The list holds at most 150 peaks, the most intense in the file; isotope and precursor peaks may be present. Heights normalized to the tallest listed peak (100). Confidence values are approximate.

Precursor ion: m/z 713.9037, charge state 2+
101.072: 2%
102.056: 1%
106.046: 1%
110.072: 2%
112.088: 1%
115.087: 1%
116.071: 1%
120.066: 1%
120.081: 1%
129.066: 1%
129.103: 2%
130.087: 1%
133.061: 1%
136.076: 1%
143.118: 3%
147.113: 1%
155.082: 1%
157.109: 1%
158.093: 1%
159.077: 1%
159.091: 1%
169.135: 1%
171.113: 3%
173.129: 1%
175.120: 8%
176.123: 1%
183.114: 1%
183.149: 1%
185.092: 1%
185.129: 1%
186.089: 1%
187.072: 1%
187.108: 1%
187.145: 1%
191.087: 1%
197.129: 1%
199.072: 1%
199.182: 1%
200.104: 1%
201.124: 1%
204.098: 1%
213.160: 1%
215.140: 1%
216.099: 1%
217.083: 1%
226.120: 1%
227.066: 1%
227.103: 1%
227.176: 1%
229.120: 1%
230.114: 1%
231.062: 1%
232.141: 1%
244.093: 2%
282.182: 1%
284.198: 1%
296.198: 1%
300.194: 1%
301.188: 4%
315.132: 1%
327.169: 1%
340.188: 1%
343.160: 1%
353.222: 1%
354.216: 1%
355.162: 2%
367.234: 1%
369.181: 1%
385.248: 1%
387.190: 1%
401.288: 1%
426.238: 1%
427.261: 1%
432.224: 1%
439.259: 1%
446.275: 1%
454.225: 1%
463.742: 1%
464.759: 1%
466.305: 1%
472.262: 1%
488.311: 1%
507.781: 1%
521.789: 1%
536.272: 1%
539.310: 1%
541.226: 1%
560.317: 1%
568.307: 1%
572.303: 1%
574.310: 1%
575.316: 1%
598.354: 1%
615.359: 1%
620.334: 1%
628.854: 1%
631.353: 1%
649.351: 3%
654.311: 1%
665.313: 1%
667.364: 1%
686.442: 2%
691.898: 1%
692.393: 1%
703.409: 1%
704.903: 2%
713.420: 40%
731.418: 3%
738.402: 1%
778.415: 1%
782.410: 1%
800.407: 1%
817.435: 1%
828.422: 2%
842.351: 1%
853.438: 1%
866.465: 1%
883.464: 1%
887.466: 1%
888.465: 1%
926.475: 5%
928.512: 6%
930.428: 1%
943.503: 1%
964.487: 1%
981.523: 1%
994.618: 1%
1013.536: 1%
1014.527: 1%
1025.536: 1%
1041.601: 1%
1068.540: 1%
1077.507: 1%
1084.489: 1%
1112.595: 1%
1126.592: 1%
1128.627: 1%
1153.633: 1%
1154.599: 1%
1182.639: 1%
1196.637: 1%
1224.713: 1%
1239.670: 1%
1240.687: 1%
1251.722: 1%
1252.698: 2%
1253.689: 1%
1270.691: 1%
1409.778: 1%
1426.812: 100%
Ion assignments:
y1 +R 175.120
y4 +TAV 446.275
y5 +E 575.316
y6 +R 731.418
y8 +PD 943.503
y9 2+ +V 521.789
y10 2+ +T 572.303
y11 2+ +L 628.854
b2 +AV 171.113
b3 +L 284.198
b4 +T 385.248
b9 981.523
b11 +TA 1153.633
b12 +V 1252.698
y1-H2O 157.109
y1-NH3 158.093
y7-H2O 828.422
y8-NH3 926.475
y8-NH3 2+ 463.742
y9-NH3 1025.536
y10-NH3 1126.592
y11-NH3 1239.670
y11-NH3 2+ 620.334
b4-H2O 367.234
b5-H2O 466.305
b11-H2O 2+ 568.307
a2 143.118
prec-H2O 2+ 704.903
imm(E) 102.056
imm(R-NH3) 112.088
y1 iso1 176.123
Match: AVLTVPDRETAVR (fairly confident)
Formula: C61H107N19O20
Monoisotopic mass: 1425.7940 Da
Precursor mass error: -0.8 ppm
Explained intensity: 15%
Bond coverage: 9 of 12
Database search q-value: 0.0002
Species: Streptomyces rimosus
Measured neutral mass: 1425.793 Da
Stretches of unproven order: A1-V2, P6-D7, T10-A11

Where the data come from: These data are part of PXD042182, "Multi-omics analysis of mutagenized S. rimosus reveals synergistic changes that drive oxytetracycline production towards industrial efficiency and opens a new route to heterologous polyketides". The sample was sourced from Streptomyces rimosus subsp. rimosus. Recorded for this sample: material: cells. Proteins were proteolysed with trypsin. Instrument used: Q Exactive HF. Note that fragments of known charge are reported as if singly charged.